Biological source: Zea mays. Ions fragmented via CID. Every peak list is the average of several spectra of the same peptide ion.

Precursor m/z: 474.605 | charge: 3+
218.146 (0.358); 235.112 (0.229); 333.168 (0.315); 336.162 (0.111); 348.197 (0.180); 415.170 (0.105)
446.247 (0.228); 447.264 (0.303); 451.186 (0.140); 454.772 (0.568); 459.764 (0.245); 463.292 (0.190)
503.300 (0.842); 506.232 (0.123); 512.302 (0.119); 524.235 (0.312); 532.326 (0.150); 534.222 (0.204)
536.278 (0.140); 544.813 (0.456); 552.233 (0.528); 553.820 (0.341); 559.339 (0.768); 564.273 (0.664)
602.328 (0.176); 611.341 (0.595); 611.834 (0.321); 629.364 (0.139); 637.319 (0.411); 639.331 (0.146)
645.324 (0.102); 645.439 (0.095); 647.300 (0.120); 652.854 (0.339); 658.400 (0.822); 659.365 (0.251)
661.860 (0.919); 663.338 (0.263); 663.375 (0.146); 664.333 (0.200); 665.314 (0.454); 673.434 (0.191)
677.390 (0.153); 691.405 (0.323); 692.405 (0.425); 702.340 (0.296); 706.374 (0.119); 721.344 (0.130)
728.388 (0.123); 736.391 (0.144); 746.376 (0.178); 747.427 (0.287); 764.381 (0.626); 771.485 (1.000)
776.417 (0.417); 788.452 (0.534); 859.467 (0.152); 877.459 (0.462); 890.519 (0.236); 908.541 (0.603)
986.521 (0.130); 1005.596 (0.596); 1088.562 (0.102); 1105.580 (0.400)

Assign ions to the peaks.
  218.15 y2 +AK
  333.17 y3 +D
  446.25 y4 +L
  559.34 y5 +I
  658.40 y6 +V
  771.49 y7 +L
  908.54 y8 +H
  454.77 y8^2
  1005.60 y9 +P
  503.30 y9^2
  553.82 y10^2 +T
  611.34 y11^2 +D
  661.86 y12^2 +T
  764.38 b7
  890.52 y8-18
  544.81 y10-18^2
  602.33 y11-18^2
  652.85 y12-18^2
  746.38 b7-18
  736.39 a7
  235.11 PH internal
  336.16 TPH internal
  348.20 PHL internal
  415.17 TDTP internal
  447.26 PHLV internal
  451.19 DTPH internal
  463.29 HLVI internal
  673.43 PHLVIL internal
  611.83 y11^2 iso1

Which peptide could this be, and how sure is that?
VTDTPHLVILDAK (confidence 99%)

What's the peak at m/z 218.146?
The signal at m/z 218.146 is annotated y2: the last 2 residues (AK), charge 1+.

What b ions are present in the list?
b7.

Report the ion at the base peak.
m/z 771.485: y7, the last 7 residues (LVILDAK), charge 1+.

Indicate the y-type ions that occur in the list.
y2, y3, y4, y5, y6, y7, y8, y9, y10, y11 and y12.